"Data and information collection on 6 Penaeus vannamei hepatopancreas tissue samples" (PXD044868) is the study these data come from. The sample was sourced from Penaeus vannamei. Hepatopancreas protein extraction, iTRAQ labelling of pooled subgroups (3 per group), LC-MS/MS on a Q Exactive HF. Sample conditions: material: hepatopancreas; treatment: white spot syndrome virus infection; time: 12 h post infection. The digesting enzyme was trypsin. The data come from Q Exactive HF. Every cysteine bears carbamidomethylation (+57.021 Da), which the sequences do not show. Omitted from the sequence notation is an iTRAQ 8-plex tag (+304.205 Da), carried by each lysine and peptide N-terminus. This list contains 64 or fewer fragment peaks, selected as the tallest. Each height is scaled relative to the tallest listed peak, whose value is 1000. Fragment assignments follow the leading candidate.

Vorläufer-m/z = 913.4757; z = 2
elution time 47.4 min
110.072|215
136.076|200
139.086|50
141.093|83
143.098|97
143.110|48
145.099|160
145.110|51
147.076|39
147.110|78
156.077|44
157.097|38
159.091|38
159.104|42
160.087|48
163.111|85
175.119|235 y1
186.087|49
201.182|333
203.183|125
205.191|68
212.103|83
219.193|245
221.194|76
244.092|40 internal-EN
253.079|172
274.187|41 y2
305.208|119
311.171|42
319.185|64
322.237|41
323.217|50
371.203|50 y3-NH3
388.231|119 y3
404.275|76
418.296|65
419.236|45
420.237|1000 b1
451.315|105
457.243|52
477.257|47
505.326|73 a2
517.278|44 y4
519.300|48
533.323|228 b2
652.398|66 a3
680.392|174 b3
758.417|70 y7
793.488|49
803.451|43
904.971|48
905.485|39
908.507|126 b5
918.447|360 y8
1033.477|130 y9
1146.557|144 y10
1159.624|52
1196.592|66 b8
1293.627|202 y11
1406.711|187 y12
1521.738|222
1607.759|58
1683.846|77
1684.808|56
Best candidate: DIFLDCGAIENVR [near certain, 99%]
Mass error: +1.2 ppm; Explained intensity: 46%; Species: Penaeus vannamei; Neutral mass: 1824.937 Da